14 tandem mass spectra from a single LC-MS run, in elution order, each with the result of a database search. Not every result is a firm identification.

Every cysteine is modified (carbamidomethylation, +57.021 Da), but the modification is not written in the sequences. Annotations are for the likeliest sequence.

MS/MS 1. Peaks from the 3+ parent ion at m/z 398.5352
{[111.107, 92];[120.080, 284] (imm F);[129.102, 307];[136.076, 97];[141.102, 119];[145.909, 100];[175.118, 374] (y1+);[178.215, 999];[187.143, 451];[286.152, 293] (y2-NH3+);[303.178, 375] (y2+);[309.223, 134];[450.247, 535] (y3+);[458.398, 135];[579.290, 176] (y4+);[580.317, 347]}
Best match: KK(gg)DEEFQR
Certainty: fairly confident
Not ruled out: K(gg)KDEEFQR - doubtful
Same sequence; the site is what is uncertain.
Molecular formula: C50H80N16O18
Precursor error: +0.1 ppm
Observed mass: 1192.584 Da
Order taken from the database: K1-E4

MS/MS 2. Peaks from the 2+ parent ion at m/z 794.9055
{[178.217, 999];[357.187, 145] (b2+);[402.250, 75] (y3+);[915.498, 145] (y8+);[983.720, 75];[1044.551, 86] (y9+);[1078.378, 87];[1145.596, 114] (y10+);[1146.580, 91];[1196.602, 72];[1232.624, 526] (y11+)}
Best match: NK(gg)STESLQANVQR
Certainty: fairly confident
Molecular formula: C63H109N23O25
Precursor error: -0.0 ppm
Observed mass: 1587.796 Da
Order taken from the database: N1-K2, S6-N10, V11-R13

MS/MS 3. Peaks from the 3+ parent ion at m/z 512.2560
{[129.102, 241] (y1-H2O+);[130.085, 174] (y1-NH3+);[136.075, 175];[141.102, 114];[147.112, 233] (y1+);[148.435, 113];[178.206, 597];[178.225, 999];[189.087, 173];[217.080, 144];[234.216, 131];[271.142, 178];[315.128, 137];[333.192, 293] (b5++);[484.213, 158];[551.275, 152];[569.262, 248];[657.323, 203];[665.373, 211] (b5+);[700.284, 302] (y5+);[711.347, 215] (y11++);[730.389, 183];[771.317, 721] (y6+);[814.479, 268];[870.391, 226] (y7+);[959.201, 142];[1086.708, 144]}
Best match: IK(gg)ATHVAFDCMK
Certainty: fairly confident
Molecular formula: C66H107N19O19S2
Precursor error: +1.9 ppm
Observed mass: 1533.746 Da
Order taken from the database: K2-H5, F8-M11

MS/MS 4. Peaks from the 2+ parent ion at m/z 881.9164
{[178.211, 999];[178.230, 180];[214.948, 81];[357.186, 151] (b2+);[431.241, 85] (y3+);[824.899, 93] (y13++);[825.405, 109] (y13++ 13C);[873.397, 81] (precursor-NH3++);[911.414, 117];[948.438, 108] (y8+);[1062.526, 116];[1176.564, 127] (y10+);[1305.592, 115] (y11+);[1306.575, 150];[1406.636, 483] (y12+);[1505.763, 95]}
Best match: NK(gg)TEDLEATSEHFK
Certainty: fairly confident
Molecular formula: C74H115N21O29
Precursor error: +0.7 ppm
Observed mass: 1761.818 Da
Order taken from the database: D5-L6, E7-E11, H12-K14

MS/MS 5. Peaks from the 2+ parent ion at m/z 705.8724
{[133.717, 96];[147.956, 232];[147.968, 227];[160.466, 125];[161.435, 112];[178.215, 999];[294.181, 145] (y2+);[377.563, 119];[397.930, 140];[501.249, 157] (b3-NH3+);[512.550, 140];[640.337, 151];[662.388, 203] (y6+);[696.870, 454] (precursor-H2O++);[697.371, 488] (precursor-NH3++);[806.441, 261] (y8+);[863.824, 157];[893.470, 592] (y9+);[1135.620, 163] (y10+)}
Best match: QFK(gg)SGSPVATFK
Certainty: fairly confident
Molecular formula: C64H99N17O19
Precursor error: -0.0 ppm
Observed mass: 1409.730 Da
Order taken from the database: Q1-F2, G5-S6, P7-T10, F11-K12

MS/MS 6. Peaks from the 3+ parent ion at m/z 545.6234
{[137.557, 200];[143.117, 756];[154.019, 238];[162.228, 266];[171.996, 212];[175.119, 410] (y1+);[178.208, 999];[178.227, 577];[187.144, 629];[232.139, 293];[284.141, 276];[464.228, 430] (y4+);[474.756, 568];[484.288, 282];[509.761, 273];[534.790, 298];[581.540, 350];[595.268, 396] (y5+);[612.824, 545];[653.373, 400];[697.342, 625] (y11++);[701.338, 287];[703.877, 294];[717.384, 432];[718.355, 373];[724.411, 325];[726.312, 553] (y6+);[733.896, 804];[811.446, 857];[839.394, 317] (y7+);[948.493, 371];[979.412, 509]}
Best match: LKPNTK(gg)IMMMGTR
Certainty: fairly confident
Not ruled out: LK(gg)PNTKIMMMGTR - doubtful
Same sequence; the site is what is uncertain.
Molecular formula: C68H123N21O19S3
Precursor error: +1.1 ppm
Observed mass: 1633.848 Da
Order taken from the database: L1-K2, P3-K6, M10-T12

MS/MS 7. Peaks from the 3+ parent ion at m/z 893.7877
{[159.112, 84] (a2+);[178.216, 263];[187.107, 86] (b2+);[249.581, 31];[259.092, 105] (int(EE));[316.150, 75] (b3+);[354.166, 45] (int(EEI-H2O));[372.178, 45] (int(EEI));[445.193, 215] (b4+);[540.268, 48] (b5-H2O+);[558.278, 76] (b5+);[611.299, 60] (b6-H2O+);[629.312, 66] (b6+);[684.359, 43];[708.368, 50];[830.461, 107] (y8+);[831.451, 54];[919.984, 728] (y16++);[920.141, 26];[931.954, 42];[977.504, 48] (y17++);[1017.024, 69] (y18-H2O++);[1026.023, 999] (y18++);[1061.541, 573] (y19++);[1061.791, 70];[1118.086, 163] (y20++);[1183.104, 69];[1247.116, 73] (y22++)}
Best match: SVEEIAPDPSEAK(gg)RPEPPSTSTLK
Certainty: fairly confident
Molecular formula: C114H187N31O43
Precursor error: +0.5 ppm
Observed mass: 2678.341 Da
Order taken from the database: S1-V2, P9-E16, P17-K24

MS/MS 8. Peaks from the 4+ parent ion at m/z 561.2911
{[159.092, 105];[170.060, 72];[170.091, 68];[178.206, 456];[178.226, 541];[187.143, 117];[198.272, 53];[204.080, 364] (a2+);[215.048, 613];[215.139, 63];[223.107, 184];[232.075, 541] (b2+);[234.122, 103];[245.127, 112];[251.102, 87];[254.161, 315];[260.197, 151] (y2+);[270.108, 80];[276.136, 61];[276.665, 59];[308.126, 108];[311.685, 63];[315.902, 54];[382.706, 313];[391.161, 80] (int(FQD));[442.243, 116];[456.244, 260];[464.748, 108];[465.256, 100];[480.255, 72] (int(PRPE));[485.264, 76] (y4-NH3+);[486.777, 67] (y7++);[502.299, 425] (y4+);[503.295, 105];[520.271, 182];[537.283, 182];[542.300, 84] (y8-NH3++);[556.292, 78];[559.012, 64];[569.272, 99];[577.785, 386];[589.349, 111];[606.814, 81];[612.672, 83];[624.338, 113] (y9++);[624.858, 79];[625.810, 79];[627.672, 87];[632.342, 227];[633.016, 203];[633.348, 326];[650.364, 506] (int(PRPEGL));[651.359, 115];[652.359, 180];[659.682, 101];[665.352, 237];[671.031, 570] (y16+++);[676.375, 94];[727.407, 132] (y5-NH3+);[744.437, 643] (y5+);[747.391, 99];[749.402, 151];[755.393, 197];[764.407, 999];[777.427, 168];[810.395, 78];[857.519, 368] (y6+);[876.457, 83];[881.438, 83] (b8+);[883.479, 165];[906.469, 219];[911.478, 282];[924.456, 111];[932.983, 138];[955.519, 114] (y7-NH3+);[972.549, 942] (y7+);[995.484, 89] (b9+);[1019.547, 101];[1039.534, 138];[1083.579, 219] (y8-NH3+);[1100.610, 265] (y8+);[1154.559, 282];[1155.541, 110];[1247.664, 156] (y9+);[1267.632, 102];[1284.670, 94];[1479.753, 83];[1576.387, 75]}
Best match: ACPRPEGLNFQDLK(gg)NQLK
Certainty: confident
Molecular formula: C96H156N30O30S
Precursor error: +1.3 ppm
Observed mass: 2241.135 Da
Order taken from the database: A1-C2, P3-L8, N15-Q16, L17-K18

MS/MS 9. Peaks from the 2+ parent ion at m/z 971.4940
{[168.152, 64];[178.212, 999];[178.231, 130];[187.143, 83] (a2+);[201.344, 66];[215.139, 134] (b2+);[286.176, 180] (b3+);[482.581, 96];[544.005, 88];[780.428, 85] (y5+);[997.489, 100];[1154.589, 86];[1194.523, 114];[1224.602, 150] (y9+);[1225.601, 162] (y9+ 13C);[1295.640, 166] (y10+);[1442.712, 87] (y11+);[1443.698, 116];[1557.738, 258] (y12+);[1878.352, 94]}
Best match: TIAVDFASEDIYDK(gg)IK
Certainty: fairly confident
Molecular formula: C87H136N20O30
Precursor error: +0.2 ppm
Observed mass: 1940.973 Da
Order taken from the database: T1-I2, S8-I11, Y12-K16

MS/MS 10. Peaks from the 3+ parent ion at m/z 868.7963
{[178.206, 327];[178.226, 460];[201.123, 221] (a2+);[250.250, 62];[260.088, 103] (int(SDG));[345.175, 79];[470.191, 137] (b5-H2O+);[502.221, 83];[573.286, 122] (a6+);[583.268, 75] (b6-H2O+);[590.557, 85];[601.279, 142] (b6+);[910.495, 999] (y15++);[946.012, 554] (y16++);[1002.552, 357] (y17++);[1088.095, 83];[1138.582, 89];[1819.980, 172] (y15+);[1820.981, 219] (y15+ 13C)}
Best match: EVSDGIIAPGYEEEALTILSKK(gg)K
Certainty: doubtful
Not ruled out: EVSDGIIAPGYEEEALTILSK(gg)KK - doubtful; EVSDGIIAPGYEEEALTILSKKK(gg) - doubtful
Same sequence; the site is what is uncertain.
Observed mass: 2603.367 Da

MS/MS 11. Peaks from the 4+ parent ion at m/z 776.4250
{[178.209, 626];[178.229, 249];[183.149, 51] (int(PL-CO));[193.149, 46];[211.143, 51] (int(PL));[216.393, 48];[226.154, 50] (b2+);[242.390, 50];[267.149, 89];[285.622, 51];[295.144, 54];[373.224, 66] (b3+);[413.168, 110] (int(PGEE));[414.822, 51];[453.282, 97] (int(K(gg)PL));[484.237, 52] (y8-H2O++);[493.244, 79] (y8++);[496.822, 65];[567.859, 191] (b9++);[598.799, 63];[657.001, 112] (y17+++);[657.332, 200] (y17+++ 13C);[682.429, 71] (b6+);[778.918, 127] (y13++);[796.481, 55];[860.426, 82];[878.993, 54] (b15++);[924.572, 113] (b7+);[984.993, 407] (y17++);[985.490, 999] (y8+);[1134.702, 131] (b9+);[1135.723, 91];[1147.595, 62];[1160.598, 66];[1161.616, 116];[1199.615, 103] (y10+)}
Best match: KPFPLVK(gg)PLPGEEPLFTIPHTQEAFR
Certainty: fairly confident
Molecular formula: C147H224N36O38
Precursor error: +0.2 ppm
Observed mass: 3101.671 Da
Order taken from the database: K1-P2, P4-V6, P8-L9, P10-E13, P14-L15, T17-I18, P19-R26

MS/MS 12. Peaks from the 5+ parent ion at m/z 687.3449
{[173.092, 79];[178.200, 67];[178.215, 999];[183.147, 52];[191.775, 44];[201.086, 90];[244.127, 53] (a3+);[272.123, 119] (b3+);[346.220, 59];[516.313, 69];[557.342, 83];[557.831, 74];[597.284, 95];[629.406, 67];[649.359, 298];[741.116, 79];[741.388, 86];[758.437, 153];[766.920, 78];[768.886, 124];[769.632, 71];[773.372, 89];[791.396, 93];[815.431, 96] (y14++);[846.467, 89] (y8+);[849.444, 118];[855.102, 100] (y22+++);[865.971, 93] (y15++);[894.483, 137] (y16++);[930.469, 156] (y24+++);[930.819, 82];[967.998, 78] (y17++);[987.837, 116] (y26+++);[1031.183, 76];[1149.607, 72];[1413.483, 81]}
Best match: GDVAEGDLIEHFSQFGTVEK(gg)AEIIADKQSGK
Certainty: leaning
Not ruled out: GDVAEGDLIEHFSQFGTVEKAEIIADK(gg)QSGK - doubtful
Same sequence; the site is what is uncertain.
Observed mass: 3431.688 Da

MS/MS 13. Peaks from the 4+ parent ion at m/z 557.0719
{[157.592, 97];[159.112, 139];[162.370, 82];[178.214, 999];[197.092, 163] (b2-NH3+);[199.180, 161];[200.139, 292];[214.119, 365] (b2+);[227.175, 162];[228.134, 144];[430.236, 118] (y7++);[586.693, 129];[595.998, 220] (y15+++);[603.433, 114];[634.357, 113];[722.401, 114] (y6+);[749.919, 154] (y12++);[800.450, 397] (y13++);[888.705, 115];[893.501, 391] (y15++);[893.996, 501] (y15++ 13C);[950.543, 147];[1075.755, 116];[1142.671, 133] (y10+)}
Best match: VNIISVTNK(gg)GLLHSFDLLK
Certainty: fairly confident
Molecular formula: C101H169N27O29
Precursor error: +0.2 ppm
Observed mass: 2224.258 Da
Order taken from the database: V1-N2, S5-V6, N8-K9, G10-L12, S14-K19

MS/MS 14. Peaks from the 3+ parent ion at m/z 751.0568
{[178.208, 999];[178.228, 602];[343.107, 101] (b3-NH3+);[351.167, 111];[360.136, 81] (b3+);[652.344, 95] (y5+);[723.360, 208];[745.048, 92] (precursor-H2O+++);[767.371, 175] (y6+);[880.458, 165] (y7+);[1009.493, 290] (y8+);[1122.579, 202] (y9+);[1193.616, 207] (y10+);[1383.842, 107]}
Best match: QACVLMIK(gg)ALELDSNLYR
Certainty: fairly confident
Molecular formula: C97H163N27O30S2
Precursor error: -0.7 ppm
Observed mass: 2250.149 Da
Order taken from the database: Q1-C3, V4-K8, S14-R18

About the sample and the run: The specimen is from Homo sapiens. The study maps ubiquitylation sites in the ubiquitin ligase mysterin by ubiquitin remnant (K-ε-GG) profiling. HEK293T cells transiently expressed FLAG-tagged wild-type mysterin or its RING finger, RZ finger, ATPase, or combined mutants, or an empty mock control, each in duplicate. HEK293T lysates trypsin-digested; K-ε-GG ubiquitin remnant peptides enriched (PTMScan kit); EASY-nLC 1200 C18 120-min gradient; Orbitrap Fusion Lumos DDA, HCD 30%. Conditions of this sample: strain: HEK293T; material: cells; genotype: mysterin RING finger mutant (H4014N) overexpression; extract: K-ε-GG ubiquitin remnant peptide enrichment. Enzyme used for proteolysis: trypsin. Which instrument and fragmentation? Orbitrap Fusion Lumos and HCD.